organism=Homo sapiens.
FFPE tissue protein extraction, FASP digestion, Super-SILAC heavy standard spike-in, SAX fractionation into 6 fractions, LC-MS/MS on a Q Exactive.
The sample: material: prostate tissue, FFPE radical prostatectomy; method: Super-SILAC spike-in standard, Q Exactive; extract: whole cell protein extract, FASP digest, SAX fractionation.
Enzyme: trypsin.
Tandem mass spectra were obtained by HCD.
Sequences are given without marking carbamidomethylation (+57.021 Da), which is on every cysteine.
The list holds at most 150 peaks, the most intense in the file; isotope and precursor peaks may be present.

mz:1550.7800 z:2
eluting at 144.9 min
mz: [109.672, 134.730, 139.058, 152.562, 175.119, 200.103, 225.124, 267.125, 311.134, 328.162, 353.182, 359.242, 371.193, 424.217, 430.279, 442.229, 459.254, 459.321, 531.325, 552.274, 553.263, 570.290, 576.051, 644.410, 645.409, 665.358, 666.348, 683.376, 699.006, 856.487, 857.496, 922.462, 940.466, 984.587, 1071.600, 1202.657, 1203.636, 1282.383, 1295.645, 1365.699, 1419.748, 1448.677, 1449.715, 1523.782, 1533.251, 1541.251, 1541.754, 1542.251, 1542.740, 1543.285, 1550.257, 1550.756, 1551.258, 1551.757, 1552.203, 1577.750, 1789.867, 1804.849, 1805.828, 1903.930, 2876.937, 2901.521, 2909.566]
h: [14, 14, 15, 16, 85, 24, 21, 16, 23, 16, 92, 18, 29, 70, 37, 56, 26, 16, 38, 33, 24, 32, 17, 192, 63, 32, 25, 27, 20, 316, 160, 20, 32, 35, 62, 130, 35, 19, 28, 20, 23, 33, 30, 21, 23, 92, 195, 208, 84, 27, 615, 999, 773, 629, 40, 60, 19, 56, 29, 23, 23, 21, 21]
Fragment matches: 175.12: y1, 200.10: internal QA, 225.12: b2-H2O, 328.16: internal QAQ, 353.18: b3-H2O, 359.24: y3, 371.19: b3, 424.22: b4-H2O, 430.28: y4, 442.23: b4, 531.33: y5, 552.27: b5-H2O, 553.26: b5-NH3, 570.29: b5, 644.41: y6, 645.41: y6 isotope, 665.36: b6-H2O, 666.35: b6-NH3, 683.38: b6, 856.49: y8, 857.50: y8 isotope, 922.46: b8-H2O, 940.47: b8, 984.59: y9, 1071.60: y10, 1202.66: y11, 1295.65: b11, 1541.25: parent-H2O++, 1541.75: parent-NH3++, 1542.25: parent-NH3++ isotope, 1542.74: parent-NH3++ 2nd isotope, 1577.75: y14, 1903.93: y17
Peptide: ELQAQLQEQQVQVEMDMSKPDLTAALR at M+1 [85%]
Monoisotopic mass: 3098.5376 Da | Bond coverage: 17 of 26 | Source protein: Desmin (DES, P17661) | Residues: 249-275 | Protein's organism: Homo sapiens | Precursor neutral mass: 3099.545 Da (M+1 peak) | Stretches of unproven order: E1-Q3, Q7-E8, Q12-V13, E14-D16, P20-D21, A25-L26